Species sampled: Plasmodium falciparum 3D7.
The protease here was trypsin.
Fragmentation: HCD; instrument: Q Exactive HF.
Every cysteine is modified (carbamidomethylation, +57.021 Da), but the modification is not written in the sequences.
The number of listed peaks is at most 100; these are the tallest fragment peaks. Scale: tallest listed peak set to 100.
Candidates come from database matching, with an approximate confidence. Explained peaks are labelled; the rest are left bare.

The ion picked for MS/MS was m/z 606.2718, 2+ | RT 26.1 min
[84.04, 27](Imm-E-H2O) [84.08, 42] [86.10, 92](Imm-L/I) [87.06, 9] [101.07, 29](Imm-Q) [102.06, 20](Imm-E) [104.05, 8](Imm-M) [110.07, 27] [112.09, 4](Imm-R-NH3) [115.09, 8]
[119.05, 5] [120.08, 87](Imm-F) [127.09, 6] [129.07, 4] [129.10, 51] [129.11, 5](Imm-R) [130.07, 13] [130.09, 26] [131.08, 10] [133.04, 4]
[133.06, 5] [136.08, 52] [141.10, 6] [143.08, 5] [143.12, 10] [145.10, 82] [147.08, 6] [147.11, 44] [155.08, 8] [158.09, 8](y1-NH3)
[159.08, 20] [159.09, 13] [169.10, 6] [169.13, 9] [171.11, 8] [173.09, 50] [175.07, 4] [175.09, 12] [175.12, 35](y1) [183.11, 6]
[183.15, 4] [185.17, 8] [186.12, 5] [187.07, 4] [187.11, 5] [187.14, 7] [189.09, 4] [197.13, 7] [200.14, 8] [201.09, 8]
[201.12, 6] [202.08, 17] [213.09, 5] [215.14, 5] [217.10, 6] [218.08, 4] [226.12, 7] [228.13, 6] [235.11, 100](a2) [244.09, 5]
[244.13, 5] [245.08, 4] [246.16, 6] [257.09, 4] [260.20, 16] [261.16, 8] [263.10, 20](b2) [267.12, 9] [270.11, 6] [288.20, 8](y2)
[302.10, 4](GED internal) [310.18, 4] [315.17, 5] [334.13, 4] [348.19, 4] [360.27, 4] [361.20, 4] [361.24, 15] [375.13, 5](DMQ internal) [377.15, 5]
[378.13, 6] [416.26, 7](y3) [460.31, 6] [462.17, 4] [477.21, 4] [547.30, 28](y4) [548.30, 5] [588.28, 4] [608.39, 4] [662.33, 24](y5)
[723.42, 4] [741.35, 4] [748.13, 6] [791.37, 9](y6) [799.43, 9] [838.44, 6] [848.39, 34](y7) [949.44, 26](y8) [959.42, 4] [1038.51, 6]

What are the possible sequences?
  DFTGEDMQLR: near certain

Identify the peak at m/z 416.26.
m/z 416.26 is assigned as y3, that is, the last 3 residues (QLR), charge 1+.